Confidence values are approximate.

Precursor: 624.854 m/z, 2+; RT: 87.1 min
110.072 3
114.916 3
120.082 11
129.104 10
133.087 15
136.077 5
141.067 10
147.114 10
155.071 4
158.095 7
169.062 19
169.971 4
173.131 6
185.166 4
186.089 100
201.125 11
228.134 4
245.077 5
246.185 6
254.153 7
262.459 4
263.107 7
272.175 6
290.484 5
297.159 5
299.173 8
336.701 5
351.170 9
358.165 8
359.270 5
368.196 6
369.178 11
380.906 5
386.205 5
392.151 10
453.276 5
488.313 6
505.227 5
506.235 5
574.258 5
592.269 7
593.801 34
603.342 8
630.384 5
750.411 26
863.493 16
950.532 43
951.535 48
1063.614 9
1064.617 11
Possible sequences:
1) ANISLFDELVK [confident, 99%]
Mods: none; Calculated mass: 1247.6762 Da; Explained intensity: 72%; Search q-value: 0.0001; Order not fixed by the main ion series: A1-N2
Peaks accounted for: [(147.114, "y1"), (246.185, "y2"), (359.270, "y3"), (488.313, "y4"), (603.342, "y5"), (750.411, "y6"), (863.493, "y7"), (950.532, "y8"), (1063.614, "y9"), (186.089, "b2"), (299.173, "b3"), (386.205, "b4"), (129.104, "y1-H2O"), (169.062, "b2-NH3"), (368.196, "b4-H2O"), (369.178, "b4-NH3"), (158.095, "a2"), (173.131, "int IS-CO"), (201.125, "int IS"), (228.134, "int NI"), (245.077, "int DE"), (263.107, "int FD"), (358.165, "int DEL"), (392.151, "int FDE"), (120.082, "F immonium"), (951.535, "y8 isotope"), (1064.617, "y9 isotope")]

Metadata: The digesting enzyme was trypsin. For these measurements the instrument was Orbitrap Fusion and fragmentation was done by HCD.